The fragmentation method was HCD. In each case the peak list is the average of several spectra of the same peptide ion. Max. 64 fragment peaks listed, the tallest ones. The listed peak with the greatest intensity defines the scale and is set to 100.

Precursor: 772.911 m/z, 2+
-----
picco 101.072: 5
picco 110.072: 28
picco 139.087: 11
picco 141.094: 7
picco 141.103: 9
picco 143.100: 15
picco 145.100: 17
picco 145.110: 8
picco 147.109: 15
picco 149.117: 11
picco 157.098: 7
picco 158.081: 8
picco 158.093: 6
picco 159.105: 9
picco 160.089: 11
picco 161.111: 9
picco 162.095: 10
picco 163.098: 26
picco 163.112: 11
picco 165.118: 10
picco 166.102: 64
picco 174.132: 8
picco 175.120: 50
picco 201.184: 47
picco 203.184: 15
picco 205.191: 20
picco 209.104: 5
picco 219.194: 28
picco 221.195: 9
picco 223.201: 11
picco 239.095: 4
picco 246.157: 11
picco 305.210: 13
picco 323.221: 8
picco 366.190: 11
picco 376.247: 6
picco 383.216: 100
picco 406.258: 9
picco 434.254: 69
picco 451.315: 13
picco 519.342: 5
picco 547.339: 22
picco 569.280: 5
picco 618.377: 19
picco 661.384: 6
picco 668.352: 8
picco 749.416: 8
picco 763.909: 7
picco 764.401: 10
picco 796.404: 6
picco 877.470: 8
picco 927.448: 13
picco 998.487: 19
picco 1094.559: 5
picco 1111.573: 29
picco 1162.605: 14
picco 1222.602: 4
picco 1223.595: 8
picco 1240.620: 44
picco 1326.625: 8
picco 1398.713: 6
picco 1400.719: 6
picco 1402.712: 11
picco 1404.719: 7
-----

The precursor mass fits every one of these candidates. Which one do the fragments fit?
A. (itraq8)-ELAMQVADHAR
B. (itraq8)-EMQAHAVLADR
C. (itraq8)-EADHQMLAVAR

A, i.e. (itraq8)-ELAMQVADHAR.

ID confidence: 0.99
Assignments: [(101.072, "Imm-Q"), (110.072, "Imm-H"), (158.093, "y(1)-NH3"), (175.120, "y(1)"), (209.104, "internal HA"), (246.157, "y(2)"), (305.210, "cleaved tag"), (366.190, "y(3)-NH3"), (383.216, "y(3)"), (406.258, "a(1)"), (434.254, "b(1)"), (519.342, "a(2)"), (547.339, "b(2)"), (569.280, "y(5)"), (618.377, "b(3)"), (668.352, "y(6)"), (749.416, "b(4)"), (763.909, "prec-H2O++"), (764.401, "prec-NH3++"), (796.404, "y(7)"), (877.470, "b(5)"), (927.448, "y(8)"), (998.487, "y(9)"), (1111.573, "y(10)"), (1162.605, "b(8)")]